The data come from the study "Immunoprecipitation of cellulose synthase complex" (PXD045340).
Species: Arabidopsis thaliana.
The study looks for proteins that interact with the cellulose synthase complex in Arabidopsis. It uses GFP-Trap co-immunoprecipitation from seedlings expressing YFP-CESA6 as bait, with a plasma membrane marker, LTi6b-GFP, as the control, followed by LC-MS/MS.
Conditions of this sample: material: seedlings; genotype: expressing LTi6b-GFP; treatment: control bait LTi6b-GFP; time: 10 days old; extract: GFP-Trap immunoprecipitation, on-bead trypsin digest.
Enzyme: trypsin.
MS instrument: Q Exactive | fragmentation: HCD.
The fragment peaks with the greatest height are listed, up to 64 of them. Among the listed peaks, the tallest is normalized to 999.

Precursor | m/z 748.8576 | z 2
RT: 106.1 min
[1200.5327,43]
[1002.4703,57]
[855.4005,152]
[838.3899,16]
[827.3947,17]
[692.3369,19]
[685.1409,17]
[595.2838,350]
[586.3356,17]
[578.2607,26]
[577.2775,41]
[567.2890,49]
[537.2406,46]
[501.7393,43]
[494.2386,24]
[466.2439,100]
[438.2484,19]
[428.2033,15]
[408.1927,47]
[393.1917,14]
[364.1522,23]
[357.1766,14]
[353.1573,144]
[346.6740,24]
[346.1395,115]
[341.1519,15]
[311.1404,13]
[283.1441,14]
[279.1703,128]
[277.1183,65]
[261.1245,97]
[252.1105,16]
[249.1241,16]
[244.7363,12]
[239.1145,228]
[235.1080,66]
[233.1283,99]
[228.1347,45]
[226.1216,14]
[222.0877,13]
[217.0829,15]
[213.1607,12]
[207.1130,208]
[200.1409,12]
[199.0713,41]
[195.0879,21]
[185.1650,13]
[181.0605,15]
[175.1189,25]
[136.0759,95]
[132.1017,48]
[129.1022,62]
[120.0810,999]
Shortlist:
1) THNLEPYFESFI (99%)
PTMs: none
Formula: C71H97N15O21
Precursor error: +1.5 ppm
Explained intensity: 91%
Cleavages seen: 9 of 11
Protein match: Keratin, type II cytoskeletal 1 (KRT1, P04264)
Residues: 224-235
Organism: Homo sapiens
Neutral mass: 1495.701 Da
Peptide ends: one end was not made by the enzyme
Order not fixed by the main ion series: T1-H2, E9-S10
Peak annotations:
132.1017	y1+
279.1703	y2+
239.1145	b2+
353.1573	b3+
466.2439	b4+
595.2838	b5+
692.3369	b6+
346.6740	b6++
855.4005	b7+
428.2033	b7++
1002.4703	b8+
501.7393	b8++
577.2775	b5-H2O+
578.2607	b5-NH3+
1200.5327	b10-H2O+
438.2484	a4+
567.2890	a5+
199.0713	int ES-H2O
200.1409	int NL-CO
207.1130	int SF-CO
217.0829	int ES
228.1347	int NL
233.1283	int PY-CO
235.1080	int SF
249.1241	int FE-CO
252.1105	int HN
261.1245	int PY
277.1183	int FE
283.1441	int YF-CO
311.1404	int YF
346.1395	int FES-H2O
357.1766	int NLE
364.1522	int FES
408.1927	int PYF
494.2386	int HNLE
120.0810	imm F
136.0759	imm Y